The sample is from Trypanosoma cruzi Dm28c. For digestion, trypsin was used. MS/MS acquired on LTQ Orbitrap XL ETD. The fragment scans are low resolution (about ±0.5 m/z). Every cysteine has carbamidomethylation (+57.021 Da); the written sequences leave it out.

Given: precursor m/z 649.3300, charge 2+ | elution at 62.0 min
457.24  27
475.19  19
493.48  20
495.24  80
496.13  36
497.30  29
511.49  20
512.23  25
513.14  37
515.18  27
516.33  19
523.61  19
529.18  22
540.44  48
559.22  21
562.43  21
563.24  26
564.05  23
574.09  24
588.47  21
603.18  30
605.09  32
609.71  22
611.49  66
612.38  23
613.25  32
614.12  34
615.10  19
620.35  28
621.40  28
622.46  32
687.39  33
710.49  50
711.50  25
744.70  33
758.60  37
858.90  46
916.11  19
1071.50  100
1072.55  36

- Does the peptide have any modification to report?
  None to report.

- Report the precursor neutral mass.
  The m/z less the proton mass (1.00728), all multiplied by 2, is 1296.645 Da.

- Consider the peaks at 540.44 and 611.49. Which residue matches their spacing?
  The spacing comes out at 71.05. That corresponds to alanine (A), residue mass 71.04.

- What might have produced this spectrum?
  LIDDMVAYVMK, 99%

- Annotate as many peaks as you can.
  457.24: b4, 540.44: y4, 588.47: b5, 611.49: y5, 612.38: y5 M+1, 687.39: b6, 710.49: y6, 711.50: y6 M+1, 758.60: b7, 1071.50: y9, 1072.55: y9 M+1

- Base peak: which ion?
  Peak at m/z 1071.50, assigned y9: the last 9 residues (DDMVAYVMK), charge 1+.